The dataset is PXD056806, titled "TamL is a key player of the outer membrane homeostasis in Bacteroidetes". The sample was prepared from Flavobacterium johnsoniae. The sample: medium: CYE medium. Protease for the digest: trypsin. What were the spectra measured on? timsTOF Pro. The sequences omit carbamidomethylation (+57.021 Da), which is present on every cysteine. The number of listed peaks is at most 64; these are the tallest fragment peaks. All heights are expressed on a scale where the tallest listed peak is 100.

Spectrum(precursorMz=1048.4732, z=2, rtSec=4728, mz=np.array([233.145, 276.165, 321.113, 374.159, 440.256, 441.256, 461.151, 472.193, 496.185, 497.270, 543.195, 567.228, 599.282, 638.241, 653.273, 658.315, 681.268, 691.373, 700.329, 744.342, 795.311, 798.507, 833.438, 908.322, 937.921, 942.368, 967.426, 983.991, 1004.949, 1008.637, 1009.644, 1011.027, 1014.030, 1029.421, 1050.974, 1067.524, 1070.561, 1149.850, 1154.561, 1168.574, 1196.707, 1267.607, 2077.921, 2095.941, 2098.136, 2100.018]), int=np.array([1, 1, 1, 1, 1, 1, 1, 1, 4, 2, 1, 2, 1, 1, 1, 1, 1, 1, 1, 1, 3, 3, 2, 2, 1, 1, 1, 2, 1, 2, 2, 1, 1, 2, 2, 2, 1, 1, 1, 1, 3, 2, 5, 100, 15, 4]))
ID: M(ox)SNFANNFSFSFDLDPVK [fairly high, 90%]
Theoretical neutral mass: 2094.9357 Da
Matched intensity: 64%
Cleavages seen: 7 of 17
From protein: Outer membrane receptor proteins, mostly Fe transport (SAMN05444388_101690, A0A1M5H4G5)
Measured neutral mass: 2094.932 Da
Order taken from the database: M1-F4, F10-S11, F12-K18
Fragment annotation:
440.256: y4-18
496.185: b4
567.228: b5
653.273: a6
681.268: b6
795.311: b7
833.438: y7
942.368: b8
1029.421: b9
1067.524: y9
1154.561: y10
2095.941: precursor